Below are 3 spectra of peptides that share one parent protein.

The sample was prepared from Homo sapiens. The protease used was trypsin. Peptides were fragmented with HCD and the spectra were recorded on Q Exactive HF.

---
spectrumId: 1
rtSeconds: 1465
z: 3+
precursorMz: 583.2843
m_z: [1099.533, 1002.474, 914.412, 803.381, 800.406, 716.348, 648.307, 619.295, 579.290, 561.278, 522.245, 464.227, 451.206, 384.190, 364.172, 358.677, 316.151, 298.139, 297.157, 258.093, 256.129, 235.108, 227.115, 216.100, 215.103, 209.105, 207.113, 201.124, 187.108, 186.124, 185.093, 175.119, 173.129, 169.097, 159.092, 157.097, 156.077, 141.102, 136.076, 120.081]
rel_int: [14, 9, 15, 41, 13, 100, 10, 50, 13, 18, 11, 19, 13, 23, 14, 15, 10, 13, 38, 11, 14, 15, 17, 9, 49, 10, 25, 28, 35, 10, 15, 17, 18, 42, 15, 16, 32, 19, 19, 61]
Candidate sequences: {"VDLSFSPAQSPPASHAH": 0.99}
Annotation:
716.348: y7
120.081: imm. F
619.295: y6
215.103: b2
169.097: internal PA
803.381: y8
297.157: internal PAQ
187.108: a2
156.077: y1
201.124: internal LS
207.113: internal SF-CO
384.190: internal SPAQ
141.102: internal PA-CO
464.227: internal PASHA
561.278: internal PPASHA
173.129: internal LS-CO
227.115: y2
157.097: internal SP-CO
914.412: y9-NH3
358.677: y7 2+
185.093: internal SP
235.108: internal SF
1099.533: y11
364.172: y3
256.129: internal SPA
451.206: y4
298.139: internal DLS-H2O
522.245: y5
209.105: y2-H2O
316.151: internal DLS
216.100: internal QS
1002.474: y10

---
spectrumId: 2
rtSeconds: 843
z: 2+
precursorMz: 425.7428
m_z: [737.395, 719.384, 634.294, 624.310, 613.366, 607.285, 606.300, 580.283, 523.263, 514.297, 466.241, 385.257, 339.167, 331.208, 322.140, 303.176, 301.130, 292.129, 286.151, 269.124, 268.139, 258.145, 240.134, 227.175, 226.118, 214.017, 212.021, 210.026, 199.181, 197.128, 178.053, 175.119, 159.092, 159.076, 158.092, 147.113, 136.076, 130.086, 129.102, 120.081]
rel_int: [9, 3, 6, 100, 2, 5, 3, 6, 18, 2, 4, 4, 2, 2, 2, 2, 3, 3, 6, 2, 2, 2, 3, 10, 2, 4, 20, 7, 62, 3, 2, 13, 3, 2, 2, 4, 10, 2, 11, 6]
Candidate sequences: {"LITGYQR": 0.99}
Annotation:
624.310: y5
199.181: a2
523.263: y4
175.119: y1
227.175: b2
136.076: imm. Y
737.395: y6
286.151: y2-NH3
607.285: y5-NH3
466.241: y3
719.384: y6-H2O
292.129: internal YQ
606.300: y5-H2O
159.076: internal TG
303.176: y2
158.092: y1-NH3
322.140: internal TGY

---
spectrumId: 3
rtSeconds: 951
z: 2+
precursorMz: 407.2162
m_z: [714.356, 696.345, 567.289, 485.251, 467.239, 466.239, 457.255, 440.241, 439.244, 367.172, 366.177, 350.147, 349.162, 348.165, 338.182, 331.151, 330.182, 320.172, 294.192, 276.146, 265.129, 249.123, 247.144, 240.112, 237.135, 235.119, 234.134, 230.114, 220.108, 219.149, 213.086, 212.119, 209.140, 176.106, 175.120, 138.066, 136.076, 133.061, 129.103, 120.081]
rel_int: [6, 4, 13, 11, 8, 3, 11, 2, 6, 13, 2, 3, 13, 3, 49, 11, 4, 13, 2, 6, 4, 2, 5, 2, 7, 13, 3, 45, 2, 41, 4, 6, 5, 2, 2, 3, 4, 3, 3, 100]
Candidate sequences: {"VFTVHPN": 0.99}
Annotation:
120.081: imm. F
338.182: internal TVH
230.114: y2
219.149: a2
367.172: y3
320.172: internal TVH-H2O
349.162: y3-H2O
235.119: internal HP
567.289: y5
485.251: internal FTVH
237.135: internal VH
714.356: y6
247.144: b2
209.140: internal VH-CO
330.182: b3-H2O
213.086: y2-NH3
696.345: y6-H2O
466.239: y4
350.147: y3-NH3
133.061: y1
249.123: internal FT

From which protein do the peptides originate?
Pregnancy zone protein (PZP, P20742).

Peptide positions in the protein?
VFTVHPN (419-425), VDLSFSPAQSPPASHAH (564-580), LITGYQR (1014-1020).

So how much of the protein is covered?
Coverage = 31/1482 residues = 2%.